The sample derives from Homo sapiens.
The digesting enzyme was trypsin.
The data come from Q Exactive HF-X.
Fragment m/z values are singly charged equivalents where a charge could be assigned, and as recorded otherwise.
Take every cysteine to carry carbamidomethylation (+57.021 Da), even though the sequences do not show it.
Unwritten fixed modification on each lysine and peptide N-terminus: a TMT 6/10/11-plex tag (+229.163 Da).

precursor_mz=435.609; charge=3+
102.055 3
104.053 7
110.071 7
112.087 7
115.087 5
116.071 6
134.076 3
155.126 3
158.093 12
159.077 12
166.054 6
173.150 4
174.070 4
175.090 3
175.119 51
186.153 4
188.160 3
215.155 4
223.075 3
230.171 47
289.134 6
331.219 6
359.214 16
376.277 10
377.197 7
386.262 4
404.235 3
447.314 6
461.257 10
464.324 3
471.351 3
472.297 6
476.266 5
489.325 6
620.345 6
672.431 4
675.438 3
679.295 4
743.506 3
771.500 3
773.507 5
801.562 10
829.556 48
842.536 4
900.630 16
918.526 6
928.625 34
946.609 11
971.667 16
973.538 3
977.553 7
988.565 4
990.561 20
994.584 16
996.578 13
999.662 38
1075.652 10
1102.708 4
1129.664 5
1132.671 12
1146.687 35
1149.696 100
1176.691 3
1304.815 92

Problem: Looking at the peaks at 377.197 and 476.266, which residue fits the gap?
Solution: The gap comes to 99.069. The residue that fits is valine (V), residue mass 99.068.

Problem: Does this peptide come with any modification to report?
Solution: No.

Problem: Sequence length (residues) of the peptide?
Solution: Number of residues: 7.

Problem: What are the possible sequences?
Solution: ELKVAMR, 99%

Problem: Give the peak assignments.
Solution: 175.119 y1, 377.197 y3, 476.266 y4, 946.609 y6, 359.214 b1, 472.297 b2, 829.556 b3, 928.625 b4, 999.662 b5, 158.093 y1-NH3, 289.134 y2-NH3, 331.219 a1, 801.562 a3, 900.630 a4, 971.667 a5, 1304.815 p, 102.055 imm(E), 104.053 imm(M), 112.087 imm(R-NH3), 230.171 tag ion

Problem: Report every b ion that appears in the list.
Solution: b1, b2, b3, b4 and b5.

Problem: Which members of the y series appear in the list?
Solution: y1, y3, y4 and y6.